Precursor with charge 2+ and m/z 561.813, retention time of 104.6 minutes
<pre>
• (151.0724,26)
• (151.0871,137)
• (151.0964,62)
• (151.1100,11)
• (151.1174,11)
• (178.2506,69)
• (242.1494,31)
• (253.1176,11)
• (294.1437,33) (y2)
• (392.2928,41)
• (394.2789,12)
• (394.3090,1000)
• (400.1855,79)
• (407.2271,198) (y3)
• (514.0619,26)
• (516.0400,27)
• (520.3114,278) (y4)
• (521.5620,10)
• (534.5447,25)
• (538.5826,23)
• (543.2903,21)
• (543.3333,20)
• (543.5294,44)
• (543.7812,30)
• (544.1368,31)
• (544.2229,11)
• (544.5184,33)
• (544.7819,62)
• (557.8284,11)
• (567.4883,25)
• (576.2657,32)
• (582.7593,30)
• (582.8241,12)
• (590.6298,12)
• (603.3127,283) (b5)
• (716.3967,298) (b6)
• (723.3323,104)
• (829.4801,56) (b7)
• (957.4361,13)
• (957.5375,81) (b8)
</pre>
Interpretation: IFQDVLLQF
Chance of being right: 0.70
Next best: ASTPFVLLQF (prob. 0.25)
Neutral mass: 1121.611 Da

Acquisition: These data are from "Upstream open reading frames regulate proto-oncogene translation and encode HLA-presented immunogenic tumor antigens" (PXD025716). The sample derives from Homo sapiens. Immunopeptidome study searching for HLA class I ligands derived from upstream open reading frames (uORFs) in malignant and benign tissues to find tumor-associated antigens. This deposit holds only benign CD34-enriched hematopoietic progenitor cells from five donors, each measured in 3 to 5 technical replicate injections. Conditions of this sample: material: CD34-enriched hematopoietic progenitor cells from mobilized blood; clinical group: benign (no hematological malignancy); extract: HLA class I peptides (W6/32 immunoaffinity); method: nano-LC-MS/MS, Orbitrap Fusion Lumos, CID, positive. Proteolytic digestion was not part of the sample preparation. Fragmentation = CID.